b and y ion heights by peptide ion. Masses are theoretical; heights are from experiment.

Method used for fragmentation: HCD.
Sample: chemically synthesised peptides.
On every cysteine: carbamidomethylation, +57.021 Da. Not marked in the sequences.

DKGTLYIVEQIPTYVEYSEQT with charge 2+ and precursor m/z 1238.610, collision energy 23
248.124	15	y2
377.167	5	y3
464.199	12	y4
515.282	4	b5
627.262	13	y5
678.346	15	b6
756.305	20	y6
791.430	26	b7
855.373	8	y7
890.498	23	b8
925.483	6	b16 2+
1019.541	12	b9
1050.530	5	b18 2+
1115.052	9	b19 2+
1147.599	20	b10
1179.081	29	b20 2+
1216.537	96	y10
1260.683	100	b11
1329.621	10	y11

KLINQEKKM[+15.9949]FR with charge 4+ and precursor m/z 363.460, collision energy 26
175.119	8	y1
242.186	6	b2
299.163	4	y4 2+
322.187	11	y2
328.176	2	y7 3+
355.270	12	b3
363.210	24	y5 2+
363.711	100	b6 2+
403.885	7	y9 3+
427.731	14	y6 2+
441.580	14	y10 3+
469.223	6	y3
491.761	7	y7 2+
548.782	39	y8 2+
597.318	11	y4
605.324	14	y9 2+
725.413	2	y5
726.414	1	b6

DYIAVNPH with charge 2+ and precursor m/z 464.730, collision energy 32
156.077	33	y1
253.130	100	y2
279.098	47	b2
325.685	2	y6 2+
367.172	15	y3
392.182	9	b3
463.219	1	b4
466.241	19	y4
537.278	51	y5
650.362	21	y6

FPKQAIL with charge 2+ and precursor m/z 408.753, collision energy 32
132.102	68	y1
245.128	10	b2
245.186	9	y2
251.145	5	b4 2+
286.663	12	b5 2+
335.218	9	y6 2+
343.205	2	b6 2+
373.223	12	b3
501.282	23	b4
572.319	100	b5
669.429	14	y6
685.403	21	b6

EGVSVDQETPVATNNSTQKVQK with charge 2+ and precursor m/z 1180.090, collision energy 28
275.171	12	y2
286.140	6	b3
374.240	9	y3
502.335	13	y4
587.267	9	b6
707.886	8	y13 2+
818.473	6	y7
886.961	11	y16 2+
932.516	12	y8
944.474	13	y17 2+
945.416	17	b9
1037.524	16	y19 2+
1046.559	12	y9
1141.537	9	b11
1147.607	27	y10
1218.644	39	y11
1414.765	100	y13
1515.812	35	y14
1644.855	7	y15

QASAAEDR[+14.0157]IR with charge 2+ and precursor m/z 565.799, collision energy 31
175.119	78	y1
200.103	45	b2
287.135	8	b3
288.203	15	y2
458.320	100	y3
466.251	42	y8 2+
501.770	46	y9 2+
573.347	14	y4
673.279	11	b7
773.426	12	y6
931.496	16	y8
956.480	38	b9
1002.533	10	y9

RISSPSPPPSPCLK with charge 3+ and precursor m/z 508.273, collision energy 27
147.113	3	y1
271.158	2	b5 2+
314.674	3	b6 2+
351.186	4	y6 2+
363.201	4	b7 2+
399.713	33	y7 2+
411.727	4	b8 2+
444.257	14	b4
448.239	80	y8 2+
517.280	10	y4
604.312	3	y5
628.341	100	b6
632.311	2	b12 2+
688.853	1	b13 2+
701.365	43	y6
798.418	50	y7
895.471	9	y8